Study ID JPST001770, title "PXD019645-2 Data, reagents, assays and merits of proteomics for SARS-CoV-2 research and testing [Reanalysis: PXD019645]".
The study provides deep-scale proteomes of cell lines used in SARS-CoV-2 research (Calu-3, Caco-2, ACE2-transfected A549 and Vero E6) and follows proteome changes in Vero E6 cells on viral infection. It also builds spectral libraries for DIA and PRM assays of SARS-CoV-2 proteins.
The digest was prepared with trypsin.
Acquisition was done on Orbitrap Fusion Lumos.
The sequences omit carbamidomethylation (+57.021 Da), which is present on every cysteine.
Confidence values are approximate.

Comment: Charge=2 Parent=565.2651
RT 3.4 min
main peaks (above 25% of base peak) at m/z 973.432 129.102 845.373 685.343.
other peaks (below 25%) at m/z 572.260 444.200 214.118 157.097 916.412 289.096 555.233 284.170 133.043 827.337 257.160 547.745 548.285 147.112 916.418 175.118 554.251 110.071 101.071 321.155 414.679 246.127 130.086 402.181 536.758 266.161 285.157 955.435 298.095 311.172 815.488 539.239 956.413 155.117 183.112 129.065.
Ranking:
1. GVGACIQCHK (0.99)
Modified residues: only the fixed ones | Formula: C45H76N16O14S2 | Calculated mass: 1128.5168 Da | Matched intensity: 88% | Backbone bonds with an ion: 9 of 9 | Residues the ladder does not order: none
Annotation:
101.071,immonium Q
110.071,immonium H
129.065,internal GA
129.102,a2
130.086,y1-NH3
133.043,immonium C(cam)
147.112,y1
157.097,b2
214.118,b3
257.160,a4
266.161,y2-H2O
284.170,y2
285.157,b4
289.096,internal QC
298.095,internal CH
402.181,internal CIQ
414.679,y6-NH3++
444.200,y3
536.758,y9++
539.239,internal IQCH
554.251,y4-H2O
555.233,y4-NH3
572.260,y4
685.343,y5
845.373,y6
916.412,y7
956.413,y8-NH3
973.432,y8